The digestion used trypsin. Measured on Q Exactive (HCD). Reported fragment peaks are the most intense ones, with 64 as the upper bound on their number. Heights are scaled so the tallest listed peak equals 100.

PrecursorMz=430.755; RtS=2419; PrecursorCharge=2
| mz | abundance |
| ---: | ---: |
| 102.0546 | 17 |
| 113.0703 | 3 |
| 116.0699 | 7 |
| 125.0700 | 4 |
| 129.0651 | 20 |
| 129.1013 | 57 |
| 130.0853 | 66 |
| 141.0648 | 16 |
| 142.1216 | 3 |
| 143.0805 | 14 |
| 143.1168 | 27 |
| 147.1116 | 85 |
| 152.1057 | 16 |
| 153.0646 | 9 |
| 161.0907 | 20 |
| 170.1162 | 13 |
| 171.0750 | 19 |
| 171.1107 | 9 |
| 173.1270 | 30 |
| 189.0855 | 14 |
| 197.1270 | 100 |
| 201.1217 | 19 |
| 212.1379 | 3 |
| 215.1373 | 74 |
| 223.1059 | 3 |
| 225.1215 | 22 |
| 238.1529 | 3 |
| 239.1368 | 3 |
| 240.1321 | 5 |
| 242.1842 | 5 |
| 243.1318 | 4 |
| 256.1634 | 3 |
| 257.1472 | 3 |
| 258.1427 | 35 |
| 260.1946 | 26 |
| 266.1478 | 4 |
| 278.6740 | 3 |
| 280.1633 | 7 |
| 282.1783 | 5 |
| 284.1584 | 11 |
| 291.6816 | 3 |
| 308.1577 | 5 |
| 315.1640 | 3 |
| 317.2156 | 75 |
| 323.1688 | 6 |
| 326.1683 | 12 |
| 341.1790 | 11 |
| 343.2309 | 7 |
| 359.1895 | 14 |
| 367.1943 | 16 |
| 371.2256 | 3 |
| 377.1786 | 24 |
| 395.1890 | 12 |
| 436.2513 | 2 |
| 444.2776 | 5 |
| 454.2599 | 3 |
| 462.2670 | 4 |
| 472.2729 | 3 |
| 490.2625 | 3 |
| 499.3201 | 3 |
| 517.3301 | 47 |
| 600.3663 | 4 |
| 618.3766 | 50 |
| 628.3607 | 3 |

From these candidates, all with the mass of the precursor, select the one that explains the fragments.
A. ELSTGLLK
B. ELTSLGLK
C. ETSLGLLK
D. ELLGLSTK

ELTSLGLK, candidate B. The b and y ions that match come to 4 for A, 6 for B, 2 for C and 3 for D.

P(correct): 0.99
Annotated peaks: y1 147.1116, y3 317.2156, a2 215.1373, y1-17 130.0853, y1-18 129.1013, y6 618.3766, y5 517.3301, internal SLG 258.1427, internal SL-28 173.1270, internal LG-28 143.1168, y2 260.1946, b2-18 225.1215, internal TS-28 161.0907, internal SL 201.1217, internal TS-18 171.0750, a1 102.0546, internal TS 189.0855, internal TSLG 359.1895, b3-18 326.1683, internal LG 171.1107, internal SLG-18 240.1321, y2-18 242.1842, b2 243.1318, y6-18 600.3663, internal SLGL 371.2256, y5-18 499.3201